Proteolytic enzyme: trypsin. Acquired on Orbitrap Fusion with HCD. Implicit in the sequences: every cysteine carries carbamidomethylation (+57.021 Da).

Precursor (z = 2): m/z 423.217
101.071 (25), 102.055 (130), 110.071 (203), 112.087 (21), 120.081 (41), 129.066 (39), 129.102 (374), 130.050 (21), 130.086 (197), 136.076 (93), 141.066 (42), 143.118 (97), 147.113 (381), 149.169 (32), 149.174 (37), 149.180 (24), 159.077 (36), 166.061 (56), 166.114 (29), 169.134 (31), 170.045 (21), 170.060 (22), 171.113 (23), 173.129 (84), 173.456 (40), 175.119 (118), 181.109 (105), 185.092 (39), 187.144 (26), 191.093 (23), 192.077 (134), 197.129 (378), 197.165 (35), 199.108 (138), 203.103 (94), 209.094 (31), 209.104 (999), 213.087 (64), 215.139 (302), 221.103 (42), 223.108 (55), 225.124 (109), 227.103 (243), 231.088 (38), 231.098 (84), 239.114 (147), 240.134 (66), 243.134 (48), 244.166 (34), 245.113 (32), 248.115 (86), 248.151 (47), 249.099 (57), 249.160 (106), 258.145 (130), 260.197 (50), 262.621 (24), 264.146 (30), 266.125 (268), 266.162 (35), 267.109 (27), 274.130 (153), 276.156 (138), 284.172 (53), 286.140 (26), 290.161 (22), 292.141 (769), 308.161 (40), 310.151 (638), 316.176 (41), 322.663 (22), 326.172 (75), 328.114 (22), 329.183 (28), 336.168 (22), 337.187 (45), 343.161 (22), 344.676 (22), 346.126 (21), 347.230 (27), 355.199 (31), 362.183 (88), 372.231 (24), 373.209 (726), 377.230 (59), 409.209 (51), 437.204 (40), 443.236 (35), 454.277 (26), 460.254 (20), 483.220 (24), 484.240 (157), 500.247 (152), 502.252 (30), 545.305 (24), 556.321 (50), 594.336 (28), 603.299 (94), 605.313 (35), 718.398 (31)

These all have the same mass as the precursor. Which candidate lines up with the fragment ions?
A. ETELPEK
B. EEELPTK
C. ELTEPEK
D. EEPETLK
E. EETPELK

The answer is C, ELTEPEK. How many b and y ions match? 4 for A, 1 for B, 6 for C, 2 for D and 2 for E.

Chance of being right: 99%
Interpreted peaks: 147.113 [y1]; 276.156 [y2]; 373.209 [y3]; 502.252 [y4]; 603.299 [y5]; 243.134 [b2]; 129.102 [y1-H2O]; 130.086 [y1-NH3]; 258.145 [y2-H2O]; 355.199 [y3-H2O]; 484.240 [y4-H2O]; 225.124 [b2-H2O]; 326.172 [b3-H2O]; 102.055 [a1]; 215.139 [a2]